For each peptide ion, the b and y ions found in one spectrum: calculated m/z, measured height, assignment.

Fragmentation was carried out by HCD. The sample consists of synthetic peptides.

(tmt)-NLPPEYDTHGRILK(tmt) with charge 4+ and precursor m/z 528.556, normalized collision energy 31
318.213 4 "y6^3"
344.213 20 "b1"
351.896 6 "y7^3"
376.276 5 "y1"
390.238 3 "y8^3"
408.287 8 "y5^2"
444.593 9 "y9^3"
457.297 100 "b2"
476.816 11 "y6^2"
489.360 2 "y2"
503.926 1 "b11^3"
519.958 5 "y11^3"
527.340 25 "y7^2"
552.309 16 "y12^3"
554.350 3 "b3"
584.854 29 "y8^2"
602.444 1 "y3"
666.385 49 "y9^2"
730.907 26 "y10^2"
779.433 70 "y11^2"
780.445 37 "b5"
827.959 2 "y12^2"
1058.536 2 "b7"

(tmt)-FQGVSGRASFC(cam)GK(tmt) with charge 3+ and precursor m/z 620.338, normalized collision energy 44
297.168 4 "y3^2"
376.276 38 "y1"
377.239 64 "b1"
433.297 65 "y2"
481.274 5 "b7^2"
505.297 65 "b2"
562.319 100 "b3"
593.328 48 "y3"
661.387 49 "b4"
740.396 18 "y4"
741.888 5 "y12^2"
748.419 20 "b5"
805.441 12 "b6"
827.428 18 "y5"
898.465 13 "y6"
1198.620 5 "y9"

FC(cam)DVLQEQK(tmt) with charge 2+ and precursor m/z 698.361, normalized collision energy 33
308.106 44 "b2"
376.276 84 "y1"
423.133 100 "b3"
487.298 16 "y6^2"
504.334 56 "y2"
522.202 25 "b4"
633.377 69 "y3"
761.435 100 "y4"
874.520 72 "y5"
973.588 9 "y6"
1088.615 19 "y7"

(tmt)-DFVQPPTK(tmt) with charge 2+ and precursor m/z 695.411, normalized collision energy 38
336.218 3 "y4^2"
345.197 40 "b1"
376.276 17 "y1"
477.323 6 "y2"
492.266 43 "b2"
574.376 32 "y3"
591.334 43 "b3"
671.429 100 "y4"
719.393 47 "b4"
799.488 4 "y5"
816.445 2 "b5"
898.556 2 "y6"
1014.546 1 "b7"
1045.624 2 "y7"

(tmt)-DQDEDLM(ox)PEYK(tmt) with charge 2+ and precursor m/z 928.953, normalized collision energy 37
345.197 35 "b1"
376.276 34 "y1"
473.256 11 "b2"
539.339 38 "y2"
588.283 53 "b3"
668.382 4 "y3"
717.325 14 "b4"
765.434 79 "y4"
832.352 100 "b5"
912.470 2 "y5"
945.436 39 "b6"
1025.554 2 "y6"
1092.472 6 "b7"
1318.567 1 "b9"

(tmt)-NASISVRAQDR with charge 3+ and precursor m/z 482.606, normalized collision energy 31
175.119 56 "y1"
290.146 1 "y2"
344.213 2 "b1"
372.709 2 "y6^2"
415.250 4 "b2"
416.225 1 "y7^2"
418.204 2 "y3"
479.288 6 "b7^2"
489.242 8 "y4"
502.282 14 "b3"
516.283 1 "y9^2"
551.802 3 "y10^2"
578.835 4 "b9^2"
615.366 8 "b4"
636.349 100 "b10^2"
645.343 31 "y5"
702.398 6 "b5"
801.467 1 "b6"

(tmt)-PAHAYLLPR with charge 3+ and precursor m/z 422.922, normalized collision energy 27
175.119 4 "y1"
268.163 100 "b3^2"
272.172 10 "y2"
303.682 49 "b4^2"
331.205 2 "y5^2"
366.724 1 "y6^2"
385.213 18 "b5^2"
385.256 17 "y3"
398.260 43 "b2"
435.253 4 "y7^2"
441.755 9 "b6^2"
498.340 37 "y4"
535.319 18 "b3"
606.356 7 "b4"
661.403 39 "y5"
732.440 24 "y6"

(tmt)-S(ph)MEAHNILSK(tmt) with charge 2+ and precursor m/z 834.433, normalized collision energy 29
376.276 78 "y1"
397.169 39 "b1"
463.308 84 "y2"
576.392 100 "y3"
657.252 32 "b3"
689.476 49 "y4"
728.289 28 "b4"
803.519 76 "y5"
865.348 21 "b5"
940.578 73 "y6"
1011.615 44 "y7"
1092.475 16 "b7"
1140.657 27 "y8"
1271.698 25 "y9"

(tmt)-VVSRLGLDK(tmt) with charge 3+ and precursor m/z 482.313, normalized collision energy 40
329.239 43 "b1"
336.224 25 "b4^2"
376.276 100 "y1"
421.276 4 "b6^2"
428.307 37 "b2"
477.819 4 "b7^2"
491.303 55 "y2"
509.316 6 "y7^2"
515.339 14 "b3"
535.332 37 "b8^2"
558.851 16 "y8^2"
604.387 15 "y3"
661.408 44 "y4"
774.492 14 "y5"
841.546 2 "b6"